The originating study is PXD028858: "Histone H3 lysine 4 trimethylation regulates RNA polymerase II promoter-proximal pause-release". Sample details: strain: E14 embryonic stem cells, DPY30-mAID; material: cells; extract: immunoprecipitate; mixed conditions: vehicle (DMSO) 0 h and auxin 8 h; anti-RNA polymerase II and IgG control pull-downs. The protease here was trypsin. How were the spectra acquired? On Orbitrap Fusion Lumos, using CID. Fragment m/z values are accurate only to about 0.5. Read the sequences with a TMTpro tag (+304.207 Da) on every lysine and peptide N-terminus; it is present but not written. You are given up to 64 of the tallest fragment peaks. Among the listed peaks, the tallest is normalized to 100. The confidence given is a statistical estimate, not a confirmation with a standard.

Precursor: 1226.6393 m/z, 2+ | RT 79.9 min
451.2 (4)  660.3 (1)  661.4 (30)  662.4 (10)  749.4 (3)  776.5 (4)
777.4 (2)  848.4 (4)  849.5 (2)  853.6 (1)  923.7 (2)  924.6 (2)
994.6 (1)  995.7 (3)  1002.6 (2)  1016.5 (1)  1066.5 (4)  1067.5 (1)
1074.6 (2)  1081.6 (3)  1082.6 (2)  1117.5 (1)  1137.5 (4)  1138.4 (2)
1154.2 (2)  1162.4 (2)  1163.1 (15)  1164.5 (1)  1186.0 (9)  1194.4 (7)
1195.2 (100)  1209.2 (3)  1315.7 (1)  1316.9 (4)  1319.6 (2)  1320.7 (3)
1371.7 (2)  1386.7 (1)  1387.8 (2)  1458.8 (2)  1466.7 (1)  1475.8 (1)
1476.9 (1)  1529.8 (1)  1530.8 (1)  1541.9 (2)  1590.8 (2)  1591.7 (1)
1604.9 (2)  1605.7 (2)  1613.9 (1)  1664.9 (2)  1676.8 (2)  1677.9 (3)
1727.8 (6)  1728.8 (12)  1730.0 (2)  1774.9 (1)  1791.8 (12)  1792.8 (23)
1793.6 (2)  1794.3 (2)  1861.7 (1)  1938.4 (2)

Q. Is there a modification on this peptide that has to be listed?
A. Yes, it has oxidation on M6 and oxidation on M10.

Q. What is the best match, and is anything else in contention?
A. QSTQVM[Oxidation]AASM[Oxidation]SAFDPLK
Certainty: 0.99

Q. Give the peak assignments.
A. 451.2 (y1); 661.4 (y3); 662.4 (y3 isotope); 749.4 (b4); 776.5 (y4); 777.4 (y4 isotope); 848.4 (b5); 849.5 (b5 isotope); 1066.5 (b7); 1067.5 (b7 isotope); 1081.6 (y7); 1082.6 (y7 isotope); 1137.5 (b8); 1138.4 (b8 isotope); 1676.8 (b13); 1791.8 (b14)

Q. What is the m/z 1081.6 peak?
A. The peak at m/z 1081.6 is the ion y7, which here means the last 7 residues (SAFDPLK), charge 1+.

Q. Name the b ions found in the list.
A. b4, b5, b7, b8, b13 and b14.